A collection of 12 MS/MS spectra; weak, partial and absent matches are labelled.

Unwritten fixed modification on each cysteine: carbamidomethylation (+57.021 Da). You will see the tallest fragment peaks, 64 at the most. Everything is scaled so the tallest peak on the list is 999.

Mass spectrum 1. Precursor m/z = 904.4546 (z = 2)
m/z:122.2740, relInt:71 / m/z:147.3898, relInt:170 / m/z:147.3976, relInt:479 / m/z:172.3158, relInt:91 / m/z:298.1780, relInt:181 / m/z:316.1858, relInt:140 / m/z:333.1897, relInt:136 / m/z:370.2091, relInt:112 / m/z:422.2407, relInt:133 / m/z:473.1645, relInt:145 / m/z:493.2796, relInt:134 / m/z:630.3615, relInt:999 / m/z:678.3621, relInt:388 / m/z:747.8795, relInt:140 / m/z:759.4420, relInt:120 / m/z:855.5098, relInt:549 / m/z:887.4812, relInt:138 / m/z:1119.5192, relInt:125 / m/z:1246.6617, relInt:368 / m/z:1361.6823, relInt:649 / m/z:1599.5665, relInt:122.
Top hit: TTLMN[Deamidated]GGYNPKPTVASR, 90%
Modified residues: deamidation on N5
Calculated mass: 1806.8934 Da
Source protein: LIM domain-containing protein jub (LOC113493261, A0A7E5VF89)
Precursor neutral mass: 1806.895 Da
Peaks accounted for:
298.18: b3-H2O
316.19: b3
333.19: y3
630.36: y6
855.51: y8
1246.66: y12
1361.68: y13

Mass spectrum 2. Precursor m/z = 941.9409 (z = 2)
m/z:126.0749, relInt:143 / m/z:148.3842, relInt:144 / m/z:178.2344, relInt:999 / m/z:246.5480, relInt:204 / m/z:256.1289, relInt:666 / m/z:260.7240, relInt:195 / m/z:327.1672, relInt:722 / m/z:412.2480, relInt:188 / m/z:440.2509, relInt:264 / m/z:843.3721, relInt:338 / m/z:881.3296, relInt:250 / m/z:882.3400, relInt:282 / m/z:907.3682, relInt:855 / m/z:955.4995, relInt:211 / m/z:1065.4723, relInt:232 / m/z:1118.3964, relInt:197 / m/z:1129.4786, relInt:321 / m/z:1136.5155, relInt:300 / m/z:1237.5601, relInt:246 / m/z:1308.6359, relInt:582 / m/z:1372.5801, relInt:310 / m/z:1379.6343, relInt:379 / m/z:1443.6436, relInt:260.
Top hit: SPAALAATAFGW[Dioxidation]TGNMER, 30% or SPAALAATAFGWTGNM[Dioxidation]ER, 5%
Precursor neutral mass: 1881.867 Da
Peaks accounted for for the first candidate:
256.13: b3
327.17: b4
440.25: b5
907.37: y7-H2O
1129.48: y9
1372.58: y12
1443.64: y13

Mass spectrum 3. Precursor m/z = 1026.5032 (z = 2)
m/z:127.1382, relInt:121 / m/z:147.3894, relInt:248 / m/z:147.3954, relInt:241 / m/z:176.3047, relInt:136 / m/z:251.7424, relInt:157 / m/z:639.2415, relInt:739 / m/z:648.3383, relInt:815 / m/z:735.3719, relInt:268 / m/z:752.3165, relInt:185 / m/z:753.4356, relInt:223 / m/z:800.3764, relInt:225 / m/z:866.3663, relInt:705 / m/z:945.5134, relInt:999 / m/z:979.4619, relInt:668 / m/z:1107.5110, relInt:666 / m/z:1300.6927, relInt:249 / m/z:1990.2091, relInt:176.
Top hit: [Formyl]-SEEQHINLQPLSPEQFK, 25% or S[Formyl]EEQHINLQPLSPEQFK, 10%
Precursor neutral mass: 2050.992 Da
Peaks accounted for for the first candidate:
639.24: b5
648.34: y5
735.37: y6
752.32: b6
866.37: b7
945.51: y8
979.46: b8
1107.51: b9
1300.69: y11

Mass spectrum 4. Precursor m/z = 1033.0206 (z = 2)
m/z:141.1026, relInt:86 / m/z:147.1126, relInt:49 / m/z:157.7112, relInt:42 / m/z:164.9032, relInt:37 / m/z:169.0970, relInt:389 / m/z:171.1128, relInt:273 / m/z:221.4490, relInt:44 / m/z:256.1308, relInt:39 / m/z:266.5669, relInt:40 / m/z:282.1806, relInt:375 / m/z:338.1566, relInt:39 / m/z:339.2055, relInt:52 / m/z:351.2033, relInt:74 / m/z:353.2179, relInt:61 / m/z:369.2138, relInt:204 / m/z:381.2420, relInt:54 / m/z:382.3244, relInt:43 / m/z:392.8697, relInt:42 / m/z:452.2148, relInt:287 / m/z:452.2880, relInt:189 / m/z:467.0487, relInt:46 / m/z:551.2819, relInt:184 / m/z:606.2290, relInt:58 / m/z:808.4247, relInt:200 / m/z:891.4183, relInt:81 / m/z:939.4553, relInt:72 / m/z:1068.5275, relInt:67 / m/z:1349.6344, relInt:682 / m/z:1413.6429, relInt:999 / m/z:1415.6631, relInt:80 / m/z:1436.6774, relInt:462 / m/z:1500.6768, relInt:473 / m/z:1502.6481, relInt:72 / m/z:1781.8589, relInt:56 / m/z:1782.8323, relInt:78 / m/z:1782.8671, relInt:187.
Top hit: VALPALSPTM[Oxidation]EMGSIVSW[Dioxidation]K, 75% or VALPALSPTMEM[Oxidation]GSIVSW[Dioxidation]K, 10%
Source protein: dihydrolipoyllysine-residue acetyltransferase (LOC113507738, A0A7E5X265)
Precursor neutral mass: 2064.027 Da
Peaks accounted for for the first candidate:
141.10: PA-CO internal
147.11: y1
169.10: PA internal
171.11: b2
282.18: ALP internal
353.22: ALPA internal
369.21: PALS internal
452.21: y3
452.29: b5
551.28: y4
606.23: PTM[Oxidation]EM internal
808.42: y7
891.42: y16^2
939.46: y8
1349.63: y12-CH4SO
1413.64: y12
1436.68: y13-CH4SO
1500.68: y13
1781.86: y16

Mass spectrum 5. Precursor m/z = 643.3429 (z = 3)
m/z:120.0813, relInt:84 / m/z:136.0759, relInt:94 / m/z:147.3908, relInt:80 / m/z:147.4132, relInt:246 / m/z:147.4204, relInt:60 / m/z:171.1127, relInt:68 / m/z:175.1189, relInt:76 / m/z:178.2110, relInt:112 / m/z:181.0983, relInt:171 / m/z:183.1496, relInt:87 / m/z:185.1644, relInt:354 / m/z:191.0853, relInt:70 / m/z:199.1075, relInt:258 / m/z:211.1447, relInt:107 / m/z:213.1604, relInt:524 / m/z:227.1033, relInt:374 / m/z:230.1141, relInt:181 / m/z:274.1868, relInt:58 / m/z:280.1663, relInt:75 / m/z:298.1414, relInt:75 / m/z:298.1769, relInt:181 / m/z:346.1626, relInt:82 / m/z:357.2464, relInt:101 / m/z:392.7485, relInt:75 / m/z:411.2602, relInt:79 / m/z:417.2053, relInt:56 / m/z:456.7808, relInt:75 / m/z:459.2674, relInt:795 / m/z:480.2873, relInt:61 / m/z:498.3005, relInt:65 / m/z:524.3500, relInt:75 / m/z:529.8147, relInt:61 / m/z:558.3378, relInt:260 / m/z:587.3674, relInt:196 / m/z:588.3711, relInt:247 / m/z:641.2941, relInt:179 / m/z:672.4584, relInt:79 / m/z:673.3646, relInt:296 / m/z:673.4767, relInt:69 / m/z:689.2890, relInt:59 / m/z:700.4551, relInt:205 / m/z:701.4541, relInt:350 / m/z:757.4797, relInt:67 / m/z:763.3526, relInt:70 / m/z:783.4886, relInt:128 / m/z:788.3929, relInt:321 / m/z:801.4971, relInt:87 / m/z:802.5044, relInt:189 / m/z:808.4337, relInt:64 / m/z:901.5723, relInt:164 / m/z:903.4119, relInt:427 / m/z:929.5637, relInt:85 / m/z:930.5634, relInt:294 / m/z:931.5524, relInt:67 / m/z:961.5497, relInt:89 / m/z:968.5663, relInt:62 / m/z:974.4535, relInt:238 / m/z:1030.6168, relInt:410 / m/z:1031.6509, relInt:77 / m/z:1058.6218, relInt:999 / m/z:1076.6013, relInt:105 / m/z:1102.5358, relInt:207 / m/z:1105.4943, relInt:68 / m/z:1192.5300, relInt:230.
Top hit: VLLPTVLSMADDN[Deamidated]VANVR, 99%
Modified residues: deamidation on N13
Calculated mass: 1927.0085 Da
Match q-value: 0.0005
Precursor neutral mass: 1927.007 Da
Peaks accounted for:
175.12: y1
185.16: a2
213.16: b2
274.19: y2
280.17: PTV-H2O internal
298.18: PTV internal
411.26: LPTV internal
459.27: y4
524.35: b5
558.34: y5
673.36: y6
788.39: y7
903.41: y8
974.45: y9
1105.49: y10
1192.53: y11

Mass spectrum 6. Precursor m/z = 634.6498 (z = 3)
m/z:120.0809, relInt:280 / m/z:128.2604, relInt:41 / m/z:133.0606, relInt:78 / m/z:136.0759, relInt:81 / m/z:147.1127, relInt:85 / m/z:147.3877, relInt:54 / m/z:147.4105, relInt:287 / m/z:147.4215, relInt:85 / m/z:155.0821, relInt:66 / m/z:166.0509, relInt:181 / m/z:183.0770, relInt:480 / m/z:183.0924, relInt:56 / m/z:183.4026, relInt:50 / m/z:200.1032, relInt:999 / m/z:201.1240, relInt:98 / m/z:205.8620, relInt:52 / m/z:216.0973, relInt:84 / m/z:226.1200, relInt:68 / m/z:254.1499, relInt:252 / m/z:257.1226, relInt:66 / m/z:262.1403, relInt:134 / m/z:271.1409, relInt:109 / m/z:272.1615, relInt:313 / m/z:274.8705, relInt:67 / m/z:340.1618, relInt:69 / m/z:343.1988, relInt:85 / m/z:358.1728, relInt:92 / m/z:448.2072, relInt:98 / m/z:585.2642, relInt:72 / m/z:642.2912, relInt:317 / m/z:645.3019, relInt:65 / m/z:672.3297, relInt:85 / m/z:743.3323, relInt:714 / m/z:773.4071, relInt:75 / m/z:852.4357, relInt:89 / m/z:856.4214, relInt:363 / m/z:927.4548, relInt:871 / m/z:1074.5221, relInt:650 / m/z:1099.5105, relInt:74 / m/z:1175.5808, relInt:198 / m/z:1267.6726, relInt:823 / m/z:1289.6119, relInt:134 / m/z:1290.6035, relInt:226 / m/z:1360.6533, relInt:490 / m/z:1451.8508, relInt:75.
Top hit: AQASLAANTFAITGHGEN[Deamidated]K, 99%
Modified residues: deamidation on N18
Calculated mass: 1900.9279 Da
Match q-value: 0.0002
Precursor neutral mass: 1900.928 Da
Peaks accounted for:
120.08: imm(F)
147.11: y1
183.08: b2-NH3
200.10: b2
201.12: SL internal
216.10: NT internal
254.15: ASL-H2O internal
257.12: AAN internal
262.14: y2
271.14: b3
272.16: ASL internal
340.16: b4-H2O
343.20: ASLA internal
358.17: b4
448.21: y4
585.26: y5
642.29: y6
743.33: y7
856.42: y8
927.45: y9
1074.52: y10
1175.58: y11
1289.61: y12
1360.65: y13

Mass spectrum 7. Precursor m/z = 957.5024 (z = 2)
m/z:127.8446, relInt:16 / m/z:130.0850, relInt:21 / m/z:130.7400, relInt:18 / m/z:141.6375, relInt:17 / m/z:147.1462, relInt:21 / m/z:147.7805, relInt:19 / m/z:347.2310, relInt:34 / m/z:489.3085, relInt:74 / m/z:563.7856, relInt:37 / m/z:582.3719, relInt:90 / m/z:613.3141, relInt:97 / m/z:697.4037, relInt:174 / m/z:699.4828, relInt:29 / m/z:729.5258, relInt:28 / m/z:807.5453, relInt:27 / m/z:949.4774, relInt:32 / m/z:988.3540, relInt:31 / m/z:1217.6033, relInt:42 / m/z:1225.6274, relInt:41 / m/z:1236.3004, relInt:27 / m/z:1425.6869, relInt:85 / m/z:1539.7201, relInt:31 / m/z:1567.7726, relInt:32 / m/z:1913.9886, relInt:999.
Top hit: RQALLN[Deamidated]GEENVAEAASIK, 90%
Modified residues: deamidation on N6
Calculated mass: 1912.9854 Da
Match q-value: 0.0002
Source protein: Nucleosome-remodeling factor subunit NURF301 isoform X1 (LOC113508019, A0A7E5X274)
Precursor neutral mass: 1912.990 Da
Peaks accounted for:
130.09: y1-NH3
347.23: y3
489.31: y5
563.79: b10^2
582.37: b5
613.31: b11^2
697.40: b6
1217.60: y12
1225.63: b11
1425.69: b13
1567.77: b15

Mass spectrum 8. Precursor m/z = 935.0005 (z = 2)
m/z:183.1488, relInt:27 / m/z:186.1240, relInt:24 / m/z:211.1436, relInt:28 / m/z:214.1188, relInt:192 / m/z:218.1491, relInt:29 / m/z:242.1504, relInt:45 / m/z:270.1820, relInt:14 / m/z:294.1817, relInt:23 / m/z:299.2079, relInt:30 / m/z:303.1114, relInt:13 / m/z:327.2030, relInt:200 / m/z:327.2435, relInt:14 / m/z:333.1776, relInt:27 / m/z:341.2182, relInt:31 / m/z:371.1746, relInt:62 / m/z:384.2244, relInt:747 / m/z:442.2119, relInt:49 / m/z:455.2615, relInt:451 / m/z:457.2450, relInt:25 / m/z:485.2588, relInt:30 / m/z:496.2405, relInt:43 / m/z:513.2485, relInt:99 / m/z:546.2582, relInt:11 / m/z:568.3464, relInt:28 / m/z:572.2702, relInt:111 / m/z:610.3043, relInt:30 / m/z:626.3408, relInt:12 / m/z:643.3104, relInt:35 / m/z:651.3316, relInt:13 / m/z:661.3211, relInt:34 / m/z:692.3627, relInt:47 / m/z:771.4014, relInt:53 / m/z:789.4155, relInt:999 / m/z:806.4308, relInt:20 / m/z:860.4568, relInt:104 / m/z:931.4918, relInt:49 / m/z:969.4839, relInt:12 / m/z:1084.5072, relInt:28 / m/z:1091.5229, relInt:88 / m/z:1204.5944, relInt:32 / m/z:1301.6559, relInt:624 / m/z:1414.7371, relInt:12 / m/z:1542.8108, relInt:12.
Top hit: [Carbamyl]-AVLGALPLCAAPPVYDAK, 90%
Modified residues: carbamylation on the N-terminus
Calculated mass: 1867.9866 Da
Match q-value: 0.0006
Source protein: Elongation factor 1-gamma (LOC113496222, A0A7E5VSE4)
Precursor neutral mass: 1867.986 Da
Peaks accounted for:
183.15: LP-CO internal
186.12: a2
211.14: LP internal
214.12: b2
218.15: y2
242.15: LGA internal
270.18: VLG internal
294.18: PPV internal
299.21: a3
303.11: CAA internal
327.20: b3
333.18: y3
341.22: VLGA internal
371.17: PLC internal
384.22: b4
442.21: PLCA internal
455.26: b5
457.25: y9-H2O^2
496.24: y4
513.25: PLCAA internal
546.26: y10^2
568.35: b6
572.27: PPVYD internal
610.30: PLCAAP internal
643.31: PPVYDA internal
651.33: y12^2
692.36: y6
771.40: y7-H2O
789.42: y7
860.46: y8
931.49: y9
1091.52: y10
1204.59: y11
1301.66: y12
1414.74: y13
1542.81: y15

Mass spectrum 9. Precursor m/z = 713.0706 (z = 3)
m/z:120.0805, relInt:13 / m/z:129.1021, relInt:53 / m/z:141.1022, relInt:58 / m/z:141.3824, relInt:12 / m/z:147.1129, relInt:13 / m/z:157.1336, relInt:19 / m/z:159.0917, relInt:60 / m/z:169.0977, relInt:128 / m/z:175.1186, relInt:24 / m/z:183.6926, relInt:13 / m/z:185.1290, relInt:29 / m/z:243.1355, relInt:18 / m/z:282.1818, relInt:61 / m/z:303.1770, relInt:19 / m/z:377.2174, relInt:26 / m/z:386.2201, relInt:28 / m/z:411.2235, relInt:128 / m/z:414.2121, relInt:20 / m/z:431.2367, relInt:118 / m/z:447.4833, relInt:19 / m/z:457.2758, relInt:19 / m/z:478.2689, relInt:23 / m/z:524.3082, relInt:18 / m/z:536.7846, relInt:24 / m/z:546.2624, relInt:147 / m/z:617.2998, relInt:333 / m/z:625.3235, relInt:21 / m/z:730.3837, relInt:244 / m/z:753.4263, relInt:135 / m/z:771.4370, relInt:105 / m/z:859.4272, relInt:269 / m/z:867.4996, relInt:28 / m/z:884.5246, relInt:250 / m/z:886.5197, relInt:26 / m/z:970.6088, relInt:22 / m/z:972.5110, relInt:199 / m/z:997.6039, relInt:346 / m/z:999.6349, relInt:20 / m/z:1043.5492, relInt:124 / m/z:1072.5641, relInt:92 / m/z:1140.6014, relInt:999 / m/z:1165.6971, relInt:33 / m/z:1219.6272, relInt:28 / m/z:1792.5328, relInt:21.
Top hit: KISNVQTIIPALELAN[Deamidated]QQR, 99%
Modified residues: deamidation on N16
Calculated mass: 2136.1903 Da
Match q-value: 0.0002
Precursor neutral mass: 2136.190 Da
Peaks accounted for:
141.10: PA-CO internal
157.13: AL-CO internal
169.10: PA internal
175.12: y1
185.13: AL internal
243.14: LE internal
282.18: IPA internal
303.18: y2
377.22: b7-H2O^2
386.22: b7^2
411.22: PALE internal
414.21: y3-NH3
431.24: y3
524.31: PALEL internal
546.26: y4
617.30: y5
730.38: y6
753.43: b7-H2O
771.44: b7
859.43: y7
867.50: b8-NH3
884.52: b8
972.51: y8
997.60: b9
1043.55: y9
1140.60: y10
1165.70: b11

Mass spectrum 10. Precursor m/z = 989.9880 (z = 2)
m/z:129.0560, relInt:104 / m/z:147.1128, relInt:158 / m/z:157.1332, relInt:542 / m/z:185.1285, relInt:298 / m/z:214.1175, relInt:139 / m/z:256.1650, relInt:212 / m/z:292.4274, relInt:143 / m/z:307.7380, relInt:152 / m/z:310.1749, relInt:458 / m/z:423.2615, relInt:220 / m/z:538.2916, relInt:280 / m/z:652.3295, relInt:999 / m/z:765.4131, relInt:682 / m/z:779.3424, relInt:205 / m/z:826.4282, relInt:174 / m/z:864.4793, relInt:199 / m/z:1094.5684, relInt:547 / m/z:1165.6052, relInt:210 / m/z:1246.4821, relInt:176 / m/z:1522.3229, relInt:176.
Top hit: ALADNSGANATEVINN[Deamidated]IYK, 90% or ALADNSGANATEVIN[Deamidated]NIYK, 5%
Modified residues: deamidation on N16
Calculated mass: 1977.9643 Da
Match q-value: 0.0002
Source protein: T-complex protein 1 subunit theta (LOC113498305, A0A7E5W0E1)
Precursor neutral mass: 1977.961 Da
Peaks accounted for for the first candidate:
147.11: y1
157.13: a2
185.13: b2
256.17: b3
310.17: y2
423.26: y3
538.29: y4
652.33: y5
765.41: y6
864.48: y7
1094.57: y9
1165.61: y10

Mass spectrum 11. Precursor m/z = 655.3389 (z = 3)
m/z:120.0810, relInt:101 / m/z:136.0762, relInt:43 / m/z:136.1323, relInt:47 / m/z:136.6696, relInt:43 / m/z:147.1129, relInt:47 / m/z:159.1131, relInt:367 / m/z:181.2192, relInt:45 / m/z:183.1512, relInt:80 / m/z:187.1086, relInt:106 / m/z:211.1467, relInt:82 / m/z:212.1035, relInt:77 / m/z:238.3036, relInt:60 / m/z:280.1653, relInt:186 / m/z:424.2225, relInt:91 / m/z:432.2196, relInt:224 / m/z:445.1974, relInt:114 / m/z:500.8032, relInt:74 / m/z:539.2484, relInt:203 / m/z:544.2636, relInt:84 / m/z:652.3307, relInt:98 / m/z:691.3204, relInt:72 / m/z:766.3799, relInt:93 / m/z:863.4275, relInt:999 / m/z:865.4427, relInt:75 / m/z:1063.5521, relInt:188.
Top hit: SVEEVFPLSLPNLN[Deamidated]NYK, 95% or SVEEVFPLSLPNLNN[Deamidated]YK, 5%
Modified residues: deamidation on N14
Calculated mass: 1962.9939 Da
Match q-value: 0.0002
Source protein: X-ray repair cross-complementing protein 6-like (LOC113494785, A0A7E5VL89)
Precursor neutral mass: 1962.995 Da
Peaks accounted for for the first candidate:
120.08: imm(F)
136.08: imm(Y)
147.11: y1
159.11: a2
183.15: PL-CO internal
187.11: b2
211.15: PL internal
212.10: PN internal
424.22: y3
432.22: y7^2
445.20: b4
539.25: y4
544.26: b5
652.33: y5
691.32: b6
766.38: y6
863.43: y7
1063.55: y9

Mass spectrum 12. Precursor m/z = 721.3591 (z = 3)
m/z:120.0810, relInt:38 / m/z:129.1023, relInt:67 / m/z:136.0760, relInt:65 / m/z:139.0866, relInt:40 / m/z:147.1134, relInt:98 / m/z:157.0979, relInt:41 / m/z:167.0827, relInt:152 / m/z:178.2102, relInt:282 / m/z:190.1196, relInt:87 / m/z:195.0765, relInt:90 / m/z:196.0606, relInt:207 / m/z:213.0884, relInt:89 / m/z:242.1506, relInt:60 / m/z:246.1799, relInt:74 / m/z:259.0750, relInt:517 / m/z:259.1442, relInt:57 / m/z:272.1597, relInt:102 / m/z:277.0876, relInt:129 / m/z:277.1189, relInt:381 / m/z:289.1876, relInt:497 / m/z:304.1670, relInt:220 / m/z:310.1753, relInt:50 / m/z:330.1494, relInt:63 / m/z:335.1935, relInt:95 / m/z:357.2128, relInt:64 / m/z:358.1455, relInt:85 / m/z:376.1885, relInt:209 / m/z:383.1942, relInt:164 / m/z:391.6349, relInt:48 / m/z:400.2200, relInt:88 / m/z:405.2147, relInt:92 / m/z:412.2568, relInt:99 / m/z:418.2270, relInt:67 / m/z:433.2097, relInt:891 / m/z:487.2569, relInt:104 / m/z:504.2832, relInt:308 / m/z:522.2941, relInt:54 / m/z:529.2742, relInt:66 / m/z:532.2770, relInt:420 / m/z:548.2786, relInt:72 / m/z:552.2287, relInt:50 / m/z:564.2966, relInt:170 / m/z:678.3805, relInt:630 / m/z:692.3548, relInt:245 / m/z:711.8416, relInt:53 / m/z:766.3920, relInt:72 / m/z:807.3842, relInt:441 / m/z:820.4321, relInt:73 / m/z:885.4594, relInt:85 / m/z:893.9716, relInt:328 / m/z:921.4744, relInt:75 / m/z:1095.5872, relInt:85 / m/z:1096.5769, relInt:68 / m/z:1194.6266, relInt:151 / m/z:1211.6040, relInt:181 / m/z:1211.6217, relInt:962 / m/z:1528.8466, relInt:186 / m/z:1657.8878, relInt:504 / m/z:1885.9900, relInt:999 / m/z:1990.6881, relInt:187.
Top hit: EM[Oxidation]VEELRPEIIN[Deamidated]QTQTSK, 98%
Modified residues: oxidation on M2 and deamidation on N12
Calculated mass: 2161.0573 Da
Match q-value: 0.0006
Source protein: Small ribosomal subunit protein RACK1 (LOC118272196, A0A2H1WAA4)
Precursor neutral mass: 2161.055 Da
Peaks accounted for:
129.10: y1-H2O
147.11: y1
213.09: b2-CH4SO
259.08: b2-H2O
277.09: b2
335.19: y3
358.15: b3-H2O
564.30: y5
692.35: y6
807.38: y7
820.43: y14-H2O^2
885.46: y15-NH3^2
893.97: y15^2
1528.85: y13
1657.89: y14
1885.99: y16

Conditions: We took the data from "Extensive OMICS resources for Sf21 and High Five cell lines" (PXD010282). Species listed for the study: Spodoptera frugiperda and Trichoplusia ni. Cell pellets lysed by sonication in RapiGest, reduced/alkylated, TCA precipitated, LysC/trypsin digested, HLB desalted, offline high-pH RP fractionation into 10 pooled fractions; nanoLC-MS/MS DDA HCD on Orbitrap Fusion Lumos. Protease used: trypsin. The software merged each recognised isotope cluster into one peak at charge 1.